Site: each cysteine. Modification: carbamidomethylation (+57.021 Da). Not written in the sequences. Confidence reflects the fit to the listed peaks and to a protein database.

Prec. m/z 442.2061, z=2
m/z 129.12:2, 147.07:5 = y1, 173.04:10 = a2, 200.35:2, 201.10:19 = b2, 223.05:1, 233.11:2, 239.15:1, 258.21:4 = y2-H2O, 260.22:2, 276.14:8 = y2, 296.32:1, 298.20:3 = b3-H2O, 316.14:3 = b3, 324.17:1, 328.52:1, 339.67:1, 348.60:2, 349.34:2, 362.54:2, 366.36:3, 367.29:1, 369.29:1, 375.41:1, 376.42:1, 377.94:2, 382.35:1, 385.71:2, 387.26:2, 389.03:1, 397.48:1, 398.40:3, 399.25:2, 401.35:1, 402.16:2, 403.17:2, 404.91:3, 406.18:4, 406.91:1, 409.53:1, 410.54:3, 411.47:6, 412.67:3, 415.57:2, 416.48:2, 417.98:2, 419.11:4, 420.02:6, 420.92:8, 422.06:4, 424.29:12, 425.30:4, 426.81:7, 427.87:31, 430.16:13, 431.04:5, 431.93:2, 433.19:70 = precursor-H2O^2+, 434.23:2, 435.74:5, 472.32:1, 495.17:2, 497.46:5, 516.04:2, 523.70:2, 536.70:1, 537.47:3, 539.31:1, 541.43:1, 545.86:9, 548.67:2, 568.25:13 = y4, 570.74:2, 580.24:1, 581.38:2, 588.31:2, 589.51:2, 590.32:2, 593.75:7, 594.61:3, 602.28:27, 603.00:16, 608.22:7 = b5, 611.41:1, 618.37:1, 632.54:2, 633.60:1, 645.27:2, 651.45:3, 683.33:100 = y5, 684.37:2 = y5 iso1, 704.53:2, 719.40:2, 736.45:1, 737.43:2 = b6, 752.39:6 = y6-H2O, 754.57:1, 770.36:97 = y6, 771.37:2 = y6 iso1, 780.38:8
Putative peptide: ISDYEEK
Confidence: 0.98
Mods: none
Monoisotopic mass: 882.3971 Da
Share of listed intensity explained: 54%
Bonds covered: 5 of 6
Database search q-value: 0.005

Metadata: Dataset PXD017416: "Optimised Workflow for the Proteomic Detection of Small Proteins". Origin (species): Bacillus subtilis subsp. subtilis str. 168. Sample details: strain: 168 trp+; material: cells; extract: Lys-C digest; method: LTQ Orbitrap Elite, CID. The experiment used CID for fragmentation. Fragment masses are of low resolution, good to about 0.5 m/z.